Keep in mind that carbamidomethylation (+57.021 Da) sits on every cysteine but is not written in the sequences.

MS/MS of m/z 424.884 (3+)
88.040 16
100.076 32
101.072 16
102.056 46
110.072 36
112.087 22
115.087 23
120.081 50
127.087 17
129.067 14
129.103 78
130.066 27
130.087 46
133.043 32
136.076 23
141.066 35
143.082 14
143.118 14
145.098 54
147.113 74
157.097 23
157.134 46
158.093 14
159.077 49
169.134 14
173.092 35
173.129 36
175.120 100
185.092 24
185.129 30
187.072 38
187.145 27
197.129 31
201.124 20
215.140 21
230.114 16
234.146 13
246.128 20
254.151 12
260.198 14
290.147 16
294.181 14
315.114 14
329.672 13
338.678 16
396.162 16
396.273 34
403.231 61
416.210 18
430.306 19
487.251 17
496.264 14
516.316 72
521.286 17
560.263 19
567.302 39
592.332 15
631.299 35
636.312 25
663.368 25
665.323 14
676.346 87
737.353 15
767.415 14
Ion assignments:
175.120: y(1)
230.114: y(3)++
560.263: y(4)
631.299: y(5)
416.210: y(7)++
487.251: y(9)++
187.072: b(2)
158.093: y(1)-NH3
496.264: y(4)-CH4SO
567.302: y(5)-CH4SO
767.415: y(7)-CH4SO
159.077: a(2)
102.056: imm. E
110.072: imm. H
112.087: imm. R-NH3
First choice: GEIAASIATHM[Oxidation]R - almost certain, 98%
Molecular formula: C52H89N17O18S | Matched intensity: 25% | Species: Homo sapiens | Precursor neutral mass: 1271.630 Da

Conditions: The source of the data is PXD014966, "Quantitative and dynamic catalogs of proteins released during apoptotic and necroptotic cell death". Species: Homo sapiens. Recorded for this sample: time: 7 h; method: label-free. The proteins were cleaved with trypsin. The fragments were produced by HCD.